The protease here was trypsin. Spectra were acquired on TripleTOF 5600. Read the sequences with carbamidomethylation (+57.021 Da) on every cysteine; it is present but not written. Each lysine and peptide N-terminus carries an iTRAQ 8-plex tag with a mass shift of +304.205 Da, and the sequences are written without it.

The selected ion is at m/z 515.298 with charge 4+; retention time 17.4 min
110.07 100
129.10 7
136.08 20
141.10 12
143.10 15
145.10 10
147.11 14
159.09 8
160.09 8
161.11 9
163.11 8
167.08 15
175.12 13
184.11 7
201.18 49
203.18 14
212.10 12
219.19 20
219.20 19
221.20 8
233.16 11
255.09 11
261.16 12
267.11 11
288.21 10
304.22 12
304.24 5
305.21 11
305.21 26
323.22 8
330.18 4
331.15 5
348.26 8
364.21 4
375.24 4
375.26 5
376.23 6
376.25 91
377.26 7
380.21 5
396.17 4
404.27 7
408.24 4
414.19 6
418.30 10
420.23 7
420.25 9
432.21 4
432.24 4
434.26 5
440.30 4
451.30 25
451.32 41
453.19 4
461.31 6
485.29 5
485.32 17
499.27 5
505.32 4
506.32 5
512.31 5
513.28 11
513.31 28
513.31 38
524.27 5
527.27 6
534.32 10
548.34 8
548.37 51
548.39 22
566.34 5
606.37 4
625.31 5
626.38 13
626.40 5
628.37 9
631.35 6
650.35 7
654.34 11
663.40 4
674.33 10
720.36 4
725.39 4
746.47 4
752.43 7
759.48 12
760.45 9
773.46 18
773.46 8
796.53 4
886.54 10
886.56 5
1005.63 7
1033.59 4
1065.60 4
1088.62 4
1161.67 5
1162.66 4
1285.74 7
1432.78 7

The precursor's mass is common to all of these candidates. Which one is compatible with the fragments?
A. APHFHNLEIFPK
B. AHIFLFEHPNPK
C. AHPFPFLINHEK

B
Ion types: b and y; matched: 3 for A, 14 for B and 3 for C.

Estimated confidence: 99%
Matched peaks: 110.07 Imm-H | 305.21 cleaved tag | 376.25 b1 | 451.32 y1 | 485.32 a2 | 513.28 y6^2 | 513.31 b2 | 548.37 y2 | 626.38 b3 | 650.35 b8^2 | 759.48 y4 | 773.46 b4 | 886.54 b5 | 1033.59 b6 | 1162.66 b7 | 1285.74 y8 | 1432.78 y9